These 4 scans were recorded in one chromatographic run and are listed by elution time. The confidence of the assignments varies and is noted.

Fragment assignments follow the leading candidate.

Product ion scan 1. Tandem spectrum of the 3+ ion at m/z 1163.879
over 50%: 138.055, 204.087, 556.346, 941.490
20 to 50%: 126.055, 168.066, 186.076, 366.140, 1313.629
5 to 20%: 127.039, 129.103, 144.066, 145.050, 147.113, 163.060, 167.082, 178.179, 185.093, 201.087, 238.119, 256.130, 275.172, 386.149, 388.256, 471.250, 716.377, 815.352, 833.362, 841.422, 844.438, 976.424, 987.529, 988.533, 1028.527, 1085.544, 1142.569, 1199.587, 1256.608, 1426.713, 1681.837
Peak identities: 129.10 [y1-H2O], 147.11 [y1], 167.08 [SP-H2O internal], 185.09 [SP internal], 201.09 [b2], 238.12 [PSA-H2O internal], 256.13 [PSA internal], 275.17 [y3], 386.15 [PGAC[+57.0215] internal], 388.26 [y4], 471.25 [y10++], 556.35 [y6], 716.38 [y7], 815.35 [b9-H2O], 833.36 [b9], 841.42 [y20++], 844.44 [y9], 941.49 [y10], 1028.53 [y11], 1085.54 [y12], 1142.57 [y13], 1199.59 [y14], 1256.61 [y15], 1313.63 [y16], 1426.71 [y17], 1681.84 [y20]
Shortlist:
  AESSAATQSPSVSSSSSGAEPSALGGGGGSPGAC[+57.0215]PALGAK 0.90
Intensity explained: 51%; From protein: Reticulon-3 (Rtn3, Q9ES97); Protein positions: 2-41

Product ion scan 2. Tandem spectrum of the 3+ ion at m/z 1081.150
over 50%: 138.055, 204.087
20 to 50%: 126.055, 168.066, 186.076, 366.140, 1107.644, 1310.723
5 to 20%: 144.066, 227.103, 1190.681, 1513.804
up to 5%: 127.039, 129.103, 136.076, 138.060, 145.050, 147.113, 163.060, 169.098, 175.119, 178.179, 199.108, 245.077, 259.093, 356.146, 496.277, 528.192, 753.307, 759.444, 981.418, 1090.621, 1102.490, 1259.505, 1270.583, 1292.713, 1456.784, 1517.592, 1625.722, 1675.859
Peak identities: 129.10 [y1-H2O], 136.08 [imm(Y)], 147.11 [y1], 753.31 [b6], 981.42 [b8], 1259.51 [b10], 1517.59 [b12]
Shortlist:
  ELDEHELDYDEEVPEEPSAAPVEEDVEK 0.50
  ELDEHELDYDEEVPEEPAPAAQEEEAEK via the M+1 peak 0.10
More than one sequence is compatible with the scan.

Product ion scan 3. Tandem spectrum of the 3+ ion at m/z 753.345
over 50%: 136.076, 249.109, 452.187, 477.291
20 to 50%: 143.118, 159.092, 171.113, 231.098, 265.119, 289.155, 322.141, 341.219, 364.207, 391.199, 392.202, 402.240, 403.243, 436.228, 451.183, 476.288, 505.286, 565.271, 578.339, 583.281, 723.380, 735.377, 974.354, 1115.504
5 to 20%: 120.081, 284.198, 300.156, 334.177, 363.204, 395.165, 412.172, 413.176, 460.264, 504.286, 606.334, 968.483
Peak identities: 136.08 [imm(Y)], 143.12 [a2], 159.09 [imm(W)], 171.11 [b2], 300.16 [b3], 1115.50 [y10]
Shortlist:
  VAELEEEQSQGSSSYSDWVK 0.60

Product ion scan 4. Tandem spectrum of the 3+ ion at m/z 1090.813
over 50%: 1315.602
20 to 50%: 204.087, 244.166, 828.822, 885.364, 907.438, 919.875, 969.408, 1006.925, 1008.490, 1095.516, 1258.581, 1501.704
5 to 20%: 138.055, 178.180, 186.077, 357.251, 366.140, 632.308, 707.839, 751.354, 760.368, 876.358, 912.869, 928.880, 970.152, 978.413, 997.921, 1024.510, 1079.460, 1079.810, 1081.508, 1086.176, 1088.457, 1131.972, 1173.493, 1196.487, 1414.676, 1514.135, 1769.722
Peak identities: 244.17 [y2], 357.25 [y3], 632.31 [y5], 707.84 [y12++], 751.35 [y13++], 760.37 [y6], 828.82 [b15++], 876.36 [b16-H2O++], 885.36 [b16++], 907.44 [y7], 919.88 [b17-H2O++], 928.88 [b17++], 969.41 [b18-H2O++], 978.41 [b18++], 997.92 [b19-H2O++], 1006.93 [b19++], 1008.49 [y8], 1079.46 [b20-H2O++], 1088.46 [b20++], 1095.52 [y9], 1131.97 [b21++], 1173.49 [b22-H2O++], 1196.49 [b11], 1258.58 [y10], 1315.60 [y11], 1414.68 [y12], 1501.70 [y13], 1514.14 [b27++], 1769.72 [b16]
Shortlist:
  ESESSDHPPMVSEEDISVGYSTFQDC[+57.0215]LPK 0.90
Intensity explained: 81%; From protein: Ankyrin-2 (Ank2, Q8C8R3); Protein positions: 3653-3681

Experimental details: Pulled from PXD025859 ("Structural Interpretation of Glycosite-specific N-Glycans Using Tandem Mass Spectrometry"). Sample details: organism: Mus musculus; material: brain; treatment: sialidase. enzyme=trypsin. Measured on Orbitrap Fusion Lumos (HCD).